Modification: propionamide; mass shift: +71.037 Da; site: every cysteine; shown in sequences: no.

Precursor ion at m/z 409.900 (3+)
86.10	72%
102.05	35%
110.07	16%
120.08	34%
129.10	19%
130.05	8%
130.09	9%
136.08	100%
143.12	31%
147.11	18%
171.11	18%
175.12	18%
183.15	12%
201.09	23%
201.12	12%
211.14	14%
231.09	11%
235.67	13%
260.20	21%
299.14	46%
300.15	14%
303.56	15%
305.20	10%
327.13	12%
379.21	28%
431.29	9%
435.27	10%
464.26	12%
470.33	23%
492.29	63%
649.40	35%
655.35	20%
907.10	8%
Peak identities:
- y1, 147.11
- y2, 260.20
- y4, 470.33
- y4^2, 235.67
- b2, 201.09
- b3, 300.15
- y1-H2O, 129.10
- y1-NH3, 130.09
- imm(L/I), 86.10
- imm(E), 102.05
Call: AEVLSEEPILK
Reliability: confident, 99%
Modifications: none
Theoretical neutral mass: 1226.6758 Da
Matched intensity: 31%
Bond coverage: 5 of 10
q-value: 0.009
Source protein: Basic leucine zipper and W2 domains 1 (BZW1, A0AAA9TEV8)
Position in protein: 369-379

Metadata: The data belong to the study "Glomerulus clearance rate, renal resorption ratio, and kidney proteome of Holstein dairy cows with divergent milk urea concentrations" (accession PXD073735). Sample species: Bos taurus. The sample: strain: German Holstein; material: kidney cortex and medulla; medium: total mixed ration, 15% crude protein. For digestion, trypsin was used. Instrument | Q Exactive HF.